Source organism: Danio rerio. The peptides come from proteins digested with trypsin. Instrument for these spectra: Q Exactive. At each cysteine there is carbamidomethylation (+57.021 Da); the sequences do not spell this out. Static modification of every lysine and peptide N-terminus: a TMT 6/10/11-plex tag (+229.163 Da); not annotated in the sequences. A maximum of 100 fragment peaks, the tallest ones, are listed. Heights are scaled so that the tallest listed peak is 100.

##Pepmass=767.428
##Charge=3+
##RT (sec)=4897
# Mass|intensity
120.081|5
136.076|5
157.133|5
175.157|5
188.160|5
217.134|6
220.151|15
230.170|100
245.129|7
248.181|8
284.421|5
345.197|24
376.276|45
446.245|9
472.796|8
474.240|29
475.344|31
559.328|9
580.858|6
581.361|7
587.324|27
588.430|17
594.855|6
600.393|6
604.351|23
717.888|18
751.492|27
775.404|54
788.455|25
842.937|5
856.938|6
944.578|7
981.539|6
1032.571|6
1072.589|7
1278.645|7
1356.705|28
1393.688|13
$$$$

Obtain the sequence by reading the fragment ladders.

In neutral form, the 3+ precursor at m/z 767.428 has a mass of 2299.262 Da.

y series | from C-terminus | start H2O + H+ (19.018):
y1 376.276: +357.258 = K(+229.16)
y2 475.344: +99.068 = V
y3 588.430: +113.086 = L/I
y4 751.492: +163.062 = Y
y6 981.539: +230.047 = perhaps D + D
y? 1356.705: +375.166 = residues not identified by this step
Subtracting the last y ion from MH+: 943.56 = residues not identified by this step

In the b series, reading runs from the N-terminus and begins at a proton (1.007):
b1 345.197: +344.190 = D with the terminal +229.16
b2 474.240: +129.043 = E
b3 587.324: +113.084 = L/I
b4 944.578: +357.254 = K(+229.16)

That gives DELK[375.166][230.047]YLVK; these steps do not settle the rest. I and L are not distinguished.

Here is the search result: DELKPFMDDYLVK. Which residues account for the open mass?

375.166 Da is PFM, whose residues add up to 375.162.
230.047 Da is DD, whose residues add up to 230.054.
Whole peptide: calculated 2299.274 Da, measured 2299.262.

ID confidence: very strong, 99%
Peak annotations: y1 +K 376.276, y2 +V 475.344, y3 +L 588.430, y4 +Y 751.492, y6 +DD 981.539, y9 +PFM 1356.705, b1 +D 345.197, b2 +E 474.240, b3 +L 587.324, b4 +K 944.578, b4²⁺ 472.796, b6²⁺ +PF 594.855, b8²⁺ +MD 717.888, b9²⁺ +D 775.404, b10²⁺ +Y 856.938, a2 446.245, a3 559.328, PF-CO internal 217.134, PF internal 245.129, ELK internal 600.393, imm F 120.081, imm Y 136.076, cleaved tag 230.170